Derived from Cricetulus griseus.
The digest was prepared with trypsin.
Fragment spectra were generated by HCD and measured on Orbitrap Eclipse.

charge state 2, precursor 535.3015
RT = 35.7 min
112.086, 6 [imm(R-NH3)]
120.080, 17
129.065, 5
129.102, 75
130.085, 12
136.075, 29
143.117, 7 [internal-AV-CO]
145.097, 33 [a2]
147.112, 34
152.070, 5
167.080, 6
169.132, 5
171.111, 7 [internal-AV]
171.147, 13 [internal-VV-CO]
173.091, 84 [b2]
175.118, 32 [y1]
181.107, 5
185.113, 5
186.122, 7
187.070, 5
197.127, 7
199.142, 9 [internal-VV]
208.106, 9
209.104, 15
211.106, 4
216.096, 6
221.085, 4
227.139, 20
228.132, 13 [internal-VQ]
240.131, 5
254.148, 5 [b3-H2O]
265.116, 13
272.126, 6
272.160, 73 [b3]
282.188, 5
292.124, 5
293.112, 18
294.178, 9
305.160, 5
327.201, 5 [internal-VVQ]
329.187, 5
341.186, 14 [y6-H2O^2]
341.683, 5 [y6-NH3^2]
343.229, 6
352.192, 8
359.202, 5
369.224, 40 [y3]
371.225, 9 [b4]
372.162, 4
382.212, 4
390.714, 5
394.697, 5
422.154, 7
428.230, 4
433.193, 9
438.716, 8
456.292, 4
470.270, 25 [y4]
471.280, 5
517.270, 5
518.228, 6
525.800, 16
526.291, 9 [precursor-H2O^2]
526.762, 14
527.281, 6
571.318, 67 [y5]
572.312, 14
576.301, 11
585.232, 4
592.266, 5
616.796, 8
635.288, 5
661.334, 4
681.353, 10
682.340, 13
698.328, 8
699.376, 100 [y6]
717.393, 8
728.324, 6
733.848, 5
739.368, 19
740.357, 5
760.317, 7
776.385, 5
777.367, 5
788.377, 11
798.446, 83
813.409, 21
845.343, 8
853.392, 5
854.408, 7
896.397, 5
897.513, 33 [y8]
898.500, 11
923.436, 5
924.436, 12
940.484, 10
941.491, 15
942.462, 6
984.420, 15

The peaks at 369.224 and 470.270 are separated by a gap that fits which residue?
Gap: 101.046 | Match: threonine (T) | Residue mass: 101.048

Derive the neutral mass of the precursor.
1068.588 Da [(m/z − 1.00728) × 2].

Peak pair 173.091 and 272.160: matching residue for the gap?
gap=99.069; residue=valine (V); residue mass=99.068

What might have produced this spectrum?
TAVVQTTPPR
Est. probability: 0.99